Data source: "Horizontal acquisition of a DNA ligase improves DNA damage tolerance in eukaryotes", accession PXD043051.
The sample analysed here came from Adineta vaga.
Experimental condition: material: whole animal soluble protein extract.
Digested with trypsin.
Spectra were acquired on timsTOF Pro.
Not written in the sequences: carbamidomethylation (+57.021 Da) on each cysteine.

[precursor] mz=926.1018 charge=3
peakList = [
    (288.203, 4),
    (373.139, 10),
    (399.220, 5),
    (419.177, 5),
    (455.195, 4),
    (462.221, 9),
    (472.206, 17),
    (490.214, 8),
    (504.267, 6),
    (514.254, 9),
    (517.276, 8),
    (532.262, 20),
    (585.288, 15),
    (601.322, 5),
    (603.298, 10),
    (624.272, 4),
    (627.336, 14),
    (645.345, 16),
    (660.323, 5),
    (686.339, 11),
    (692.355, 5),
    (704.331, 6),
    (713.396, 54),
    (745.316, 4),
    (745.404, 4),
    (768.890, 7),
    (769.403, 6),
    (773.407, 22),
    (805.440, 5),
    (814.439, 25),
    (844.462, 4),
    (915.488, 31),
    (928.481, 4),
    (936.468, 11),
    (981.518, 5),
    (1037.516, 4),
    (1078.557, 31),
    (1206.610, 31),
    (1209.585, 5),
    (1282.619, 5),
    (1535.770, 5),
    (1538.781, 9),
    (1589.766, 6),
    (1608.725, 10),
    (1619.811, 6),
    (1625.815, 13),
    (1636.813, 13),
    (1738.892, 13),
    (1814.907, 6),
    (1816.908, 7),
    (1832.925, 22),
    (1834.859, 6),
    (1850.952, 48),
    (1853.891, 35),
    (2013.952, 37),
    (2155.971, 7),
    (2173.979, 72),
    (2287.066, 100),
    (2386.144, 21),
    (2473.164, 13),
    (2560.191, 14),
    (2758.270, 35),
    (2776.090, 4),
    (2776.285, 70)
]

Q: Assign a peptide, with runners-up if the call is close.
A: ESSSVLCCDISADDRYILTGSGDKK
Match probability: 0.99

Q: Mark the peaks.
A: 373.139 (b4-H2O), 462.221 (a5), 472.206 (b5-H2O), 490.214 (b5), 585.288 (b6-H2O), 603.298 (b6), 692.355 (y7), 745.316 (b7-H2O), 805.440 (y8), 1538.781 (y14), 1625.815 (y15), 1738.892 (y16), 2013.952 (y18), 2155.971 (y19-H2O), 2173.979 (y19), 2287.066 (y20), 2386.144 (y21), 2473.164 (y22), 2560.191 (y23), 2776.285 (precursor)

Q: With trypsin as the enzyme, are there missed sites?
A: Cleavage did not occur after R15 and K24; the total is 2.

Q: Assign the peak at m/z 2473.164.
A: The peak at m/z 2473.164 is the ion y22, which here means the last 22 residues (SVLCCDISADDRYILTGSGDKK), charge 1+.

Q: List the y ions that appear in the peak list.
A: y7, y8, y14, y15, y16, y18, y19, y20, y21, y22 and y23.